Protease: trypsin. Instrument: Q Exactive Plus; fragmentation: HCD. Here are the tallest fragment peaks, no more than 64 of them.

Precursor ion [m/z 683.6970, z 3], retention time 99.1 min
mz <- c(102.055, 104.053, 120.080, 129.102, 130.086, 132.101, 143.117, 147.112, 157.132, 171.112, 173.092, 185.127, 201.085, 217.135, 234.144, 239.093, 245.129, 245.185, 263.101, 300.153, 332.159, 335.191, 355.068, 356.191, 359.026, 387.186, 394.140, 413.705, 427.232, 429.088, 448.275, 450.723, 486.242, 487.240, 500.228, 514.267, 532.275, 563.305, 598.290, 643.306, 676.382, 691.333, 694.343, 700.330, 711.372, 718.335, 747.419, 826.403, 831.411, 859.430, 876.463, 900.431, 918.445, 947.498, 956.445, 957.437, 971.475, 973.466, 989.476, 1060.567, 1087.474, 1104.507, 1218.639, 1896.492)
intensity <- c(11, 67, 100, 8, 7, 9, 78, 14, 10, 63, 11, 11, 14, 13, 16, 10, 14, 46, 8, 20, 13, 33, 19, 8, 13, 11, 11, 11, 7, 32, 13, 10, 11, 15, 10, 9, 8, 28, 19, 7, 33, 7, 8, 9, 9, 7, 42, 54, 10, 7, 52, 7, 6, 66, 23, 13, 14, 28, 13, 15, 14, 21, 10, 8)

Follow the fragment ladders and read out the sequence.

The 3+ precursor at m/z 683.6970 corresponds to a neutral mass of 2048.069 Da.

y ions read from the C-terminal end; the starting point is water plus a proton (19.018):
y1 147.112: +128.094 = K
y2 234.144: +87.032 = S
y3 335.191: +101.047 = T
y4 448.275: +113.084 = L/I
y5 563.305: +115.030 = D
y6 676.382: +113.077 = L/I
y7 747.419: +71.037 = A
y8 876.463: +129.044 = E
y9 947.498: +71.035 = A
y? 1218.639: +271.141 = a mass that would fit D + R
Subtracting the last y ion from MH+: 830.44 = a gap, not read here

Here is the b series, read from the N-terminus and starting from a proton (1.007):
b2 171.112: +170.105 = a mass that would fit A + V, or G + L/I
b3 300.153: +129.041 = E
b4 387.186: +87.033 = S
b? 718.335: +331.149 = a gap, not read here
b? 831.411: +113.076 = L/I
b? 918.445: +87.034 = S
b? 989.476: +71.031 = A

Between the cleavages of b 989.476 and y 947.498, by the precursor mass: 113.11 = L/I

Sequence with mass gaps: (170.105 Da)ES(331.149 Da)LSALAEALDLTSK. L is written for L/I.

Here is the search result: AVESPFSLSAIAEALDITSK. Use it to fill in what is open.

The gap of 170.105 is AV, calculated 170.106.
The gap of 331.149 is PFS, calculated 331.153.
Peptide mass: 2048.068 Da (calculated).

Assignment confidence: almost certain, 99%
Explained peaks: 102.06 immonium E | 120.08 immonium F | 129.10 y1-H2O | 130.09 y1-NH3 | 143.12 a2 | 147.11 y1 | 157.13 AI-CO internal | 171.11 b2 | 173.09 AE-CO internal | 185.13 AI internal | 201.09 AE internal | 234.14 y2 | 245.13 PF internal | 300.15 b3 | 332.16 SPF internal | 335.19 y3 | 387.19 b4 | 448.28 y4 | 532.28 PFSLS internal | 563.31 y5 | 676.38 y6 | 700.33 b7-H2O | 718.34 b7 | 747.42 y7 | 831.41 b8 | 859.43 y8-NH3 | 876.46 y8 | 900.43 b9-H2O | 918.45 b9 | 947.50 y9 | 971.48 b10-H2O | 989.48 b10 | 1218.64 y12